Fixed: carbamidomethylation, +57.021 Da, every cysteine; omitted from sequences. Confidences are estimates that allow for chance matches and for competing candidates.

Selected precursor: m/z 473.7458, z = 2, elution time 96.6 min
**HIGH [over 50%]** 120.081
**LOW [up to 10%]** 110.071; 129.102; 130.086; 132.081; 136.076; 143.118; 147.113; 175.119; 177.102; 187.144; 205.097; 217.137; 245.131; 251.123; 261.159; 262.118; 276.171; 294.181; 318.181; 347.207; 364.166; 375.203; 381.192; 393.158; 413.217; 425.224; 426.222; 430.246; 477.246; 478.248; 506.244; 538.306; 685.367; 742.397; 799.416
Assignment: FGGFLMFK
Confidence: secure
Modified residues: none
Chemical formula: C48H67N9O9S
Mass error: -1.3 ppm
From protein: Multimerin-2 (MMRN2, Q9H8L6)
Position in protein: 941-948
Termini: one end was not made by the enzyme
What each peak is:
m/z 147.113: y1 +K
m/z 294.181: y2 +F
m/z 425.224: y3 +M
m/z 538.306: y4 +L
m/z 742.397: y6 +GF
m/z 799.416: y7 +G
m/z 205.097: b2 +FG
m/z 262.118: b3 +G
m/z 129.102: y1-18
m/z 130.086: y1-17
m/z 276.171: y2-18
m/z 177.102: a2
m/z 217.137: int. LM-28
m/z 245.131: int. LM
m/z 261.159: int. FL
m/z 318.181: int. GFL
m/z 375.203: int. GGFL
m/z 120.081: imm. F

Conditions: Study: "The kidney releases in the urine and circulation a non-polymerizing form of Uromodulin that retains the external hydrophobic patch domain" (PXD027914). Species: Homo sapiens. The sample: material: urine; method: Orbitrap Exploris 480, FAIMS 3 compensation voltages, 180 min gradient. The peptides come from proteins digested with trypsin. How were the ions fragmented? By HCD.